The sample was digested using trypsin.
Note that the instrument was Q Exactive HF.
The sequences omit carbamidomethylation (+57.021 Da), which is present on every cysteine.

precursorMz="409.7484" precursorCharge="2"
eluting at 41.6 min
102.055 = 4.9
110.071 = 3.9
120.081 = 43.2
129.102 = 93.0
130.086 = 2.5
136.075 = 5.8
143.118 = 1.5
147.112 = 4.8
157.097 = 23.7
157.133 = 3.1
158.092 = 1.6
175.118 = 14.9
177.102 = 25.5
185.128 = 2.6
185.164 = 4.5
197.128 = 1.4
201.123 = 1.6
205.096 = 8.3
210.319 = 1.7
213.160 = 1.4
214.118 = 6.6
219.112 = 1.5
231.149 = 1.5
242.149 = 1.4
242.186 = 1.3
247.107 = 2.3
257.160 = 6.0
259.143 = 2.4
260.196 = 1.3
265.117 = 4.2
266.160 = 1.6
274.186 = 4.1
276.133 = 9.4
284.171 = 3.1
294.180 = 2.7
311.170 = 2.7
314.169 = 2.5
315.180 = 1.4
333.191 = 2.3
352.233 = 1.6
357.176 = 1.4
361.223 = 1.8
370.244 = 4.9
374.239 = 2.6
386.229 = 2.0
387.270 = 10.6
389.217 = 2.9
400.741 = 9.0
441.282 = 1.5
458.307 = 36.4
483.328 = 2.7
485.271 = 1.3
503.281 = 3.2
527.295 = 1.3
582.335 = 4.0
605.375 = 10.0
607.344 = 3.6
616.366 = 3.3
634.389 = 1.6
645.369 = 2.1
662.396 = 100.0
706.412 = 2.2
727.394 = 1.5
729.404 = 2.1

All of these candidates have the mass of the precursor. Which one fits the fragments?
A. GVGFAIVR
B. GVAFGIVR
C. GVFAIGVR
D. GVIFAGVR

Answer: A

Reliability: 99%
Peaks accounted for:
imm F: 120.081
a2: 129.102
b2: 157.097
int. AI-CO: 157.133
y1-NH3: 158.092
y1: 175.118
int. GF-CO: 177.102
int. AI: 185.128
int. IV-CO: 185.164
int. GF: 205.096
int. IV: 213.160
b3: 214.118
int. FA: 219.112
y2-NH3: 257.160
y2: 274.186
int. GFA: 276.133
y3-NH3: 370.244
y3: 387.270
int. GFAI: 389.217
prec-H2O^2: 400.741
y4-NH3: 441.282
y4: 458.307
b6-H2O: 527.295
y5: 605.375
y6-NH3: 645.369
y6: 662.396
Likely co-fragmented peptide: KLQLEIENLK, charge 3, m/z 409.92; its peaks: y1 147.112, b2 242.186, y2 260.196, y3 374.239, b4 483.328, y4 503.281, y5 616.366